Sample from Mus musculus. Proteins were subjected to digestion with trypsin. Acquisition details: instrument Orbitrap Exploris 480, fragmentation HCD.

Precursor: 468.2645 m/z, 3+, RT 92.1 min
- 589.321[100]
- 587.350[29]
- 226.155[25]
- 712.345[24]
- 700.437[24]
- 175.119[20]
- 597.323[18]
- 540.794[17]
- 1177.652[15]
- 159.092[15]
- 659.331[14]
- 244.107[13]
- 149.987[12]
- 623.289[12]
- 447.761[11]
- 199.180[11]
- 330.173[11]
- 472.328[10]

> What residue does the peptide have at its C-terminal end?
It is arginine (R).

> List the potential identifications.
PKPGEGHLDALLR [99%]

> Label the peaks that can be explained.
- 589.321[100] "y11++"
- 587.350[29] "y5"
- 226.155[25] "b2"
- 712.345[24] "?"
- 700.437[24] "y6"
- 175.119[20] "y1"
- 597.323[18] "?"
- 540.794[17] "y10++"
- 1177.652[15] "y11"
- 159.092[15] "?"
- 659.331[14] "?"
- 244.107[13] "?"
- 149.987[12] "?"
- 623.289[12] "?"
- 447.761[11] "y8++"
- 199.180[11] "?"
- 330.173[11] "?"
- 472.328[10] "y4"

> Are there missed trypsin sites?
No.

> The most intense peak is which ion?
m/z 589.321 = y11++; the last 11 residues (PGEGHLDALLR), charge 2+.